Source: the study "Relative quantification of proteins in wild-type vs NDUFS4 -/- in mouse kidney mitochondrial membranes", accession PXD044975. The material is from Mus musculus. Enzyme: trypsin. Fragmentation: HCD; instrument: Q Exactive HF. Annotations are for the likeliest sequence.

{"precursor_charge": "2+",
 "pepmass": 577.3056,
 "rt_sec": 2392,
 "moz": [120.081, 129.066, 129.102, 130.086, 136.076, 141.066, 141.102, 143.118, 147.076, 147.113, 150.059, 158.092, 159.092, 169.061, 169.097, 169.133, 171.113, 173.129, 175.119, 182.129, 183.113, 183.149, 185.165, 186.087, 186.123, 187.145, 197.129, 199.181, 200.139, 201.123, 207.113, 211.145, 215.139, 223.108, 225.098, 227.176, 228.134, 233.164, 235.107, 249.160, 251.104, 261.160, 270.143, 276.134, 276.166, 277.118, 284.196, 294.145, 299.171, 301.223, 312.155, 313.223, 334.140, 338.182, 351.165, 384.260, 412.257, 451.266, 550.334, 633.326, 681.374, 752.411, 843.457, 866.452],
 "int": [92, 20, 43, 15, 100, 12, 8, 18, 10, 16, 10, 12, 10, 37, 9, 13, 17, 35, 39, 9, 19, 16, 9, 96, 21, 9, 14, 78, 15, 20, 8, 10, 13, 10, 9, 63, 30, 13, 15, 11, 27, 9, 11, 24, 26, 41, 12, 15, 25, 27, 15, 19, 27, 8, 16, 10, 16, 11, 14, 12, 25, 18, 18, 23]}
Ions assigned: 136.076 = imm. Y, 175.119 = y1, 681.374 = y5, 866.452 = y7, 752.411 = y6, 550.334 = y4, 158.092 = y1-NH3, 270.143 = b3-H2O, 451.266 = y3, 147.076 = a2
Top hit: SSLNAMVYIR
Confidence: fairly confident
Modified residues: none
Theoretical neutral mass: 1152.5961 Da
Precursor error: +0.4 ppm
From protein: Choline dehydrogenase, mitochondrial (Chdh, Q8BJ64)
Observed mass: 1152.597 Da
Termini: one end was not made by the enzyme
Stretches of unproven order: S1-L3, Y8-I9